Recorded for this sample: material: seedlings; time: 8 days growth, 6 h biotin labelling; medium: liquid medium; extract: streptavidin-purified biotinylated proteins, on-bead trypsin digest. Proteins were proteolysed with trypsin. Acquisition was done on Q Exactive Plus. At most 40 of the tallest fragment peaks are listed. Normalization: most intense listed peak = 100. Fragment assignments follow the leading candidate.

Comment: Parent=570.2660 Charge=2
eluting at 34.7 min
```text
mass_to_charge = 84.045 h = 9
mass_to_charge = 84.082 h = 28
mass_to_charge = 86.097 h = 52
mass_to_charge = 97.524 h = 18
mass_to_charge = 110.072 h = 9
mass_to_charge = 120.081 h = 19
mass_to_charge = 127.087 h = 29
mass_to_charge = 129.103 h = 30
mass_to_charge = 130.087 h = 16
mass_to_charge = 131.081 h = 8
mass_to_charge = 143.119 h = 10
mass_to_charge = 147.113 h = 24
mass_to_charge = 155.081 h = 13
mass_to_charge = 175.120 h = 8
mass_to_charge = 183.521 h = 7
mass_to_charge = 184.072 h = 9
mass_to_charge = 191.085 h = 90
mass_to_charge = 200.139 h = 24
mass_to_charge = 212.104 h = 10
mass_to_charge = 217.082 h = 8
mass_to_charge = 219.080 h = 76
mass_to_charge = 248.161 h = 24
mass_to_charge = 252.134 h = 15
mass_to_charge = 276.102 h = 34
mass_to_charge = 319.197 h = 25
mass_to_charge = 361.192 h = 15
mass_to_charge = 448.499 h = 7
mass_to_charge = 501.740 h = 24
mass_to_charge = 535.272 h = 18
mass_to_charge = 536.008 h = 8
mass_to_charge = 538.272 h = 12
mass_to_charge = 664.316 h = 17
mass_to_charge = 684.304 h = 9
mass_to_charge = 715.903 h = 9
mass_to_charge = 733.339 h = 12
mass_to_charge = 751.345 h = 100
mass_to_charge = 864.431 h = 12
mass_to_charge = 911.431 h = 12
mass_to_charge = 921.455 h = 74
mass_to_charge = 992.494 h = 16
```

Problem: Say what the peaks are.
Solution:
751.35 y7+
191.09 a2+
219.08 b2+
921.46 y9+
86.10 Imm-L/I
276.10 b3+
129.10 y1-H2O+
84.08 Imm-K-NH3
319.20 y3+
147.11 y1+
248.16 y2+
535.27 y5+
664.32 y6+
992.49 y10+
130.09 y1-NH3+
155.08 b2-CH4SO+
538.27 parent-CH4SO++
733.34 y7-H2O+
864.43 y8+
212.10 b3-CH4SO+
84.05 Imm-E-H2O
217.08 internal SE

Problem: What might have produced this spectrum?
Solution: {"M[Oxidation]AGISESEATK": "99%"}

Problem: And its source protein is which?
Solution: NAD-dependent malic enzyme 2, mitochondrial (NAD-ME2, Q8L7K9), residues 356 to 366 (not unique: other genes encoding it, 3).

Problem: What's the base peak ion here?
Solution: The peak at m/z 751.345 belongs to y7+, i.e. the last 7 residues (SESEATK), charge 1+.

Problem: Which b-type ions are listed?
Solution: b2 and b3.